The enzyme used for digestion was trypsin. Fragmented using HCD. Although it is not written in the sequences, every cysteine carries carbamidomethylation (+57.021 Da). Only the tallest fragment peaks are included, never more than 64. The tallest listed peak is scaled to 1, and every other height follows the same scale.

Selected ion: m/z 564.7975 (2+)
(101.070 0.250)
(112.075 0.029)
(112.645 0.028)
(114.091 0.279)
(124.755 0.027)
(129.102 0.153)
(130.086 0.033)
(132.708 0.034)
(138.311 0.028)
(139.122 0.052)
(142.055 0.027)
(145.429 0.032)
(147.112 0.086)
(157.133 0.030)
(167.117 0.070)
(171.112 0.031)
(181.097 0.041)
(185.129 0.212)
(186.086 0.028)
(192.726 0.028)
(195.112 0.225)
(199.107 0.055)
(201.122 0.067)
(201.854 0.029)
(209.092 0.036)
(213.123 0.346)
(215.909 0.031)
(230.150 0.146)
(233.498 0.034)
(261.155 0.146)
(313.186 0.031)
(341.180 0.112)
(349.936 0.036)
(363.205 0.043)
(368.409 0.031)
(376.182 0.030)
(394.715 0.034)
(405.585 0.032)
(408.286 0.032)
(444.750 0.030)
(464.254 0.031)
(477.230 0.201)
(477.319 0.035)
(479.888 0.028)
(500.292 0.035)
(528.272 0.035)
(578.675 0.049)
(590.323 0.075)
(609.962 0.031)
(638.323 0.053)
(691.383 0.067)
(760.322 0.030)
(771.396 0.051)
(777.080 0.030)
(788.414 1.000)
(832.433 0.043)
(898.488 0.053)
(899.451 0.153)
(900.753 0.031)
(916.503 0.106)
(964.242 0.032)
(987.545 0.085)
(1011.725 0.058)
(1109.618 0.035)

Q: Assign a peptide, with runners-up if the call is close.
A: [+42.0106]-VAQPTITDNK, probability 99%

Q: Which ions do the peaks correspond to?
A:
101.070  immonium Q
114.091  a1
129.102  y1-18
130.086  y1-17
147.112  y1
171.112  int PT-28
181.097  int PT-18
185.129  a2
195.112  b2-18
199.107  int PT
213.123  b2
261.155  y2
313.186  a3
341.180  b3
376.182  y3
394.715  y7^2
477.230  y4
788.414  y7
899.451  y8-17